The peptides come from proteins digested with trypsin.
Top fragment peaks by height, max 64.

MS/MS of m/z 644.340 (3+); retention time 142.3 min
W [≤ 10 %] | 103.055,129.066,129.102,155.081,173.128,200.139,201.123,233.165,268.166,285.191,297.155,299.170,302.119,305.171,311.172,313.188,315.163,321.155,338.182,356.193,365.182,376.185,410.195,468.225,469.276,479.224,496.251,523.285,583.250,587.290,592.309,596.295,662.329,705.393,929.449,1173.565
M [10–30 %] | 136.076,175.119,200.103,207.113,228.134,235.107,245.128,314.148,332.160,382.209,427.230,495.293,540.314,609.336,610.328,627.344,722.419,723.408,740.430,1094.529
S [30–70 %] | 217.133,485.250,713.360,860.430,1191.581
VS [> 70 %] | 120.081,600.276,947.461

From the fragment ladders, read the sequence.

The 3+ precursor ion, m/z 644.340, has neutral mass 1929.998 Da.

Starting from water plus a proton (19.018), the y series reads from the C-terminus:
y1 175.119: +156.101 = R
y2 338.182: +163.063 = Y
y3 485.250: +147.068 = F
y4 600.276: +115.026 = D
y5 713.360: +113.084 = L/I
y6 860.430: +147.070 = F
y7 947.461: +87.031 = S
y8 1094.529: +147.068 = F
y9 1191.581: +97.052 = P
From the final y ion to the whole peptide (MH+): 739.42 = a gap that this step does not resolve

b series, read from the N-terminus, starting from a proton (1.007):
b ion 129.066: +128.059 = a gap that may be Q, or A + G (this step gives no order)
b ion 200.103: +71.037 = A
b ion 313.188: +113.085 = L/I
b ion 427.230: +114.042 = N
b ion 540.314: +113.084 = L/I
b ion 627.344: +87.030 = S
b ion 740.430: +113.086 = L/I

From these steps alone: <gap 128.059>ALNLSLPFSFLDFYR. L = Leu or Ile.

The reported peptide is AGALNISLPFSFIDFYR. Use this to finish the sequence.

128.059 Da is AG, whose residues add up to 128.059.
The peptide's calculated mass is 1929.999 Da.

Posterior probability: 99%
Fragment assignments:
mz,ion
175.12,y1
338.18,y2
485.25,y3
600.28,y4
713.36,y5
860.43,y6
947.46,y7
1094.53,y8
1191.58,y9
596.30,y9++
129.07,b2
200.10,b3
313.19,b4
427.23,b5
540.31,b6
627.34,b7
740.43,b8
321.16,y2-NH3
468.23,y3-NH3
583.25,y4-NH3
929.45,y7-H2O
1173.57,y9-H2O
587.29,y9-H2O++
523.29,b6-NH3
609.34,b7-H2O
722.42,b8-H2O
723.41,b8-NH3
285.19,a4
173.13,int. IS-CO
200.14,int. LN-CO
201.12,int. IS
207.11,int. FS-CO
217.13,int. PF-CO
228.13,int. LN
235.11,int. FS
245.13,int. PF
299.17,int. ALN
314.15,int. PFS-H2O
332.16,int. PFS
356.19,int. GALN
376.19,int. FID
592.31,int. PFSFI
120.08,immonium F
136.08,immonium Y